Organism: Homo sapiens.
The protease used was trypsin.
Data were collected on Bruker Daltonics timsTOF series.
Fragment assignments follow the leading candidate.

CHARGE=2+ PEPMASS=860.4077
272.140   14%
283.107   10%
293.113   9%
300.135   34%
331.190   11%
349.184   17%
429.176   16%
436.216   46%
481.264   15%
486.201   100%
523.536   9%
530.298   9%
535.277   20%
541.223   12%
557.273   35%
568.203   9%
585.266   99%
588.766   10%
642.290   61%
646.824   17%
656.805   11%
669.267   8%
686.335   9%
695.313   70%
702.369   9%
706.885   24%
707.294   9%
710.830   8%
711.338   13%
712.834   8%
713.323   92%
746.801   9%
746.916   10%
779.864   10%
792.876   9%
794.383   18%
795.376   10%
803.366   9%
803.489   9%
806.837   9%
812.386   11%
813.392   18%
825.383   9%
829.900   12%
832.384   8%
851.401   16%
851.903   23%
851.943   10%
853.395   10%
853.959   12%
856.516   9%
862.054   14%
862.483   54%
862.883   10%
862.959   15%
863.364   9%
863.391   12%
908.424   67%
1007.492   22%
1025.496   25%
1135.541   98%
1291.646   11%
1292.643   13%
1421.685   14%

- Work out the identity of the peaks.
  - 272.14: a(2)
- 300.14: b(2)
- 349.18: y(3)
- 429.18: b(3)
- 436.22: y(4)
- 486.20: b(4)
- 535.28: y(5)
- 557.27: a(5)
- 585.27: b(5)
- 642.29: b(6)
- 695.31: y(6)
- 713.32: b(7)
- 794.38: y(7)
- 812.39: b(8)
- 851.40: prec-18^2+
- 851.90: prec-17^2+
- 908.42: y(8)
- 1007.49: y(9)
- 1025.50: b(10)
- 1135.54: y(11)
- 1291.65: y(13)
- 1292.64: y(13) isotope

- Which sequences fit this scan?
  [Delta:H(2)C(2)]-LC[Carbamidomethyl]EGVGAVNVC[Carbamidomethyl]VSSSR
Certainty: high